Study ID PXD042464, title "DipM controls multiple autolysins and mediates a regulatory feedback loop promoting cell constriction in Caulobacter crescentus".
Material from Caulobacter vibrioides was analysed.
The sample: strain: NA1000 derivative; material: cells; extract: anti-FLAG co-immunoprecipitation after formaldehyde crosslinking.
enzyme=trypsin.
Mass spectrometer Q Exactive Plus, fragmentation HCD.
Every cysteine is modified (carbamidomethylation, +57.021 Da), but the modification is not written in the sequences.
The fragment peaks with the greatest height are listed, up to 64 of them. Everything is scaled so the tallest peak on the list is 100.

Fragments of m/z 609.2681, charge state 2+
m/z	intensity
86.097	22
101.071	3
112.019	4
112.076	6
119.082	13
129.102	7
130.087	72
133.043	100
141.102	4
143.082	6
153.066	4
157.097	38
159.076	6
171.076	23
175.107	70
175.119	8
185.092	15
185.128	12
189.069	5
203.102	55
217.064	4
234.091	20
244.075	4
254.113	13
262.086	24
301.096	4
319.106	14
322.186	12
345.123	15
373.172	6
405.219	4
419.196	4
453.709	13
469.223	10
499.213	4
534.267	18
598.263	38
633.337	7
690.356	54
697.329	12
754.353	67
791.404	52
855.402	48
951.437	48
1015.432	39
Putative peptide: TTCTGVEM(+15.99)FR
How sure: 99%
Formula: C49H80N14O18S2 | Monoisotopic mass: 1216.5216 Da | Precursor mass error: +0.0 ppm | Explained intensity: 69% | Backbone bonds with an ion: 8 of 9 | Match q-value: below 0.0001 | Protein match: Elongation factor Tu (tufA, Q99QM0) | Order taken from the database: none
Explained peaks:
m/z 133.043: immonium C(cam)
m/z 175.107: a(2)+
m/z 175.119: y(1)+
m/z 185.092: b(2)-H2O+
m/z 203.102: b(2)+
m/z 301.096: internal CTG-H2O
m/z 319.106: internal CTG
m/z 322.186: y(2)+
m/z 345.123: b(3)-H2O+
m/z 419.196: y(7)-H2O++
m/z 469.223: y(3)+
m/z 499.213: y(8)-H2O++
m/z 534.267: y(4)-CH4SO+
m/z 598.263: y(4)+
m/z 633.337: y(5)-CH4SO+
m/z 690.356: y(6)-CH4SO+
m/z 697.329: y(5)+
m/z 754.353: y(6)+
m/z 791.404: y(7)-CH4SO+
m/z 855.402: y(7)+
m/z 951.437: y(8)-CH4SO+
m/z 1015.432: y(8)+